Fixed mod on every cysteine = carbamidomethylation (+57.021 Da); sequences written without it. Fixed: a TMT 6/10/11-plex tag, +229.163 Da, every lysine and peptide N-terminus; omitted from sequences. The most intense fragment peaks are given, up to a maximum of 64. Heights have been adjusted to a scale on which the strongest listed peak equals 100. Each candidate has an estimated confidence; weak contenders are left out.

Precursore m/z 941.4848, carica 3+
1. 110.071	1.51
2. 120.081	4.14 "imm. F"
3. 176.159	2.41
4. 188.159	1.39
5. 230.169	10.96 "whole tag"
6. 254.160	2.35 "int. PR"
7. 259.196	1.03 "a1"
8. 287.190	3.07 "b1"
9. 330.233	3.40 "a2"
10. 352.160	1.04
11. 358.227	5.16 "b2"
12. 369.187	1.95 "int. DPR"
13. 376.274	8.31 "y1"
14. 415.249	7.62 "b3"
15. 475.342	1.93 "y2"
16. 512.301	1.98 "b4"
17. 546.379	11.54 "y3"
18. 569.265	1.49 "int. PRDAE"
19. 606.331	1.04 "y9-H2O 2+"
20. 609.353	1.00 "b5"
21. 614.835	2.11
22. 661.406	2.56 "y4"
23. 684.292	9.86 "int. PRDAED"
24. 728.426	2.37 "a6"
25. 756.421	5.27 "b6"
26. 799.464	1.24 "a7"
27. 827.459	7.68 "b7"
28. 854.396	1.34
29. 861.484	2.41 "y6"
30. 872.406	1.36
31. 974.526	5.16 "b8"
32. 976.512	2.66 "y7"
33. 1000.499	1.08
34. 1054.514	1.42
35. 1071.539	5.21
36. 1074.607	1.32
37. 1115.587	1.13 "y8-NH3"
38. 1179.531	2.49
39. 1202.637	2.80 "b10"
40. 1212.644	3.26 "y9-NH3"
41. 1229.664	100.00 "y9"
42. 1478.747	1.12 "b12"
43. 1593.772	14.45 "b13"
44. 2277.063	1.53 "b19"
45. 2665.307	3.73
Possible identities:
1) GAGPPFAFVEFEDPRDAEDAVK - 0.99
Calculated monoisotopic mass: 2821.4329 Da
Error: -0.1 ppm
Intensity explained: 90%
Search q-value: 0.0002
Protein match: RRM domain-containing protein (NEMVEDRAFT_v1g202761, A7RVI6)
Organism: Nematostella vectensis
Measured neutral mass: 2821.433 Da
Residues whose order the peaks leave open: V9-E10, F11-E12, P14-R15, A17-E18

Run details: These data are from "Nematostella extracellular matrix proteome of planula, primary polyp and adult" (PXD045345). The sample under study is from Nematostella vectensis. Proteins were proteolysed with trypsin. Spectrometer: Q Exactive.